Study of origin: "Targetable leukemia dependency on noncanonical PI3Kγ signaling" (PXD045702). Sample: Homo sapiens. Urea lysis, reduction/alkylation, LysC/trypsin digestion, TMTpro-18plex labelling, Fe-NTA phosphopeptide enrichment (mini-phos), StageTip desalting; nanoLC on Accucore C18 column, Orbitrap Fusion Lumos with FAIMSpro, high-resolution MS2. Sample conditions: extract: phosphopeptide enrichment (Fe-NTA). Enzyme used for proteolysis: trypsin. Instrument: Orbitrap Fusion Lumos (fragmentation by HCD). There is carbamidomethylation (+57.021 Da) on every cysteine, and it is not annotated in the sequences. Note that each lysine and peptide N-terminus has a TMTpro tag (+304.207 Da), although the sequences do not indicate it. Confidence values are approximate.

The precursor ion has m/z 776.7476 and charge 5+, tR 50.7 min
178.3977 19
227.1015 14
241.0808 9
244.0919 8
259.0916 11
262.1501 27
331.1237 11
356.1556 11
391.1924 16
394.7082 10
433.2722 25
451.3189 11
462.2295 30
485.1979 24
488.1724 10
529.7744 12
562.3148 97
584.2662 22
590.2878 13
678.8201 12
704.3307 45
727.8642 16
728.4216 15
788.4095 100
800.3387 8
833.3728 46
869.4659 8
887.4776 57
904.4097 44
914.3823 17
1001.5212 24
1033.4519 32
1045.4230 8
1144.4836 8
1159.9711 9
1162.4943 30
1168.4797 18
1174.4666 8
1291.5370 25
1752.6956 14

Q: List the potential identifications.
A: QEPEVNGGSGDAVPSGNEVSENMEEEAENQAESR
Estimated probability: 99%

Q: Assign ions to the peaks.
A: int EP (227.1015), int EE-H2O (241.0808), int NE (244.0919), int EE (259.0916), y2 (262.1501), int SEN (331.1237), int PSGN (356.1556), y3 (391.1924), b1 (433.2722), y4 (462.2295), int PSGNE (485.1979), b2 (562.3148), int PSGNEV (584.2662), y5 (590.2878), y6 (704.3307), b4 (788.4095), y7 (833.3728), b5-H2O (869.4659), b5 (887.4776), y8 (904.4097), b6 (1001.5212), y9 (1033.4519), y10-H2O (1144.4836), y21-NH3++ (1159.9711), y10 (1162.4943), y21++ (1168.4797), y11 (1291.5370), y15 (1752.6956)